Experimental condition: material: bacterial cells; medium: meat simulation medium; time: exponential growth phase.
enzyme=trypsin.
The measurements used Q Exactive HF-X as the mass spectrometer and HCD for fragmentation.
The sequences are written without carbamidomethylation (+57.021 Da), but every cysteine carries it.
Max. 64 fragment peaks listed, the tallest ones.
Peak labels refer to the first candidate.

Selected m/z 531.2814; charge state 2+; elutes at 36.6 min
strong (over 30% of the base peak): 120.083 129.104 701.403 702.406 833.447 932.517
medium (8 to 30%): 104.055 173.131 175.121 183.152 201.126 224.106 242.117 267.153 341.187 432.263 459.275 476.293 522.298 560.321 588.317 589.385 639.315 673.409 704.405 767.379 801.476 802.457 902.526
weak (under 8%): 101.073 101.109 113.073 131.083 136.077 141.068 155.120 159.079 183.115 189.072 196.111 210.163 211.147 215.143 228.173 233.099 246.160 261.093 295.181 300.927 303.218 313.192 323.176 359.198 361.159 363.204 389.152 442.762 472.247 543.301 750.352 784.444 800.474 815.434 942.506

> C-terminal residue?
Arginine, written R.

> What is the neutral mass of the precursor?
Subtract 1.00728 from the m/z and multiply the result by 2: 1060.548 Da.

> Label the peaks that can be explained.
- y(1), 175.12
- y(4), 432.26
- y(5), 560.32
- y(6), 673.41
- y(7), 802.46
- b(4), 389.15
- y(5)-NH3, 543.30
- y(7)-H2O, 784.44
- a(2), 101.07
- a(4), 361.16
- Imm-M, 104.06

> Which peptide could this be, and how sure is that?
AGMELQGTVR
Reliability: 99%
Likely also present: KVEDILTSR, 2+, precursor 530.81. Ions: b(2) 228.17, y(3) 363.20, b(4) 472.25, y(6) 704.41, y(7) 833.45, y(8) 932.52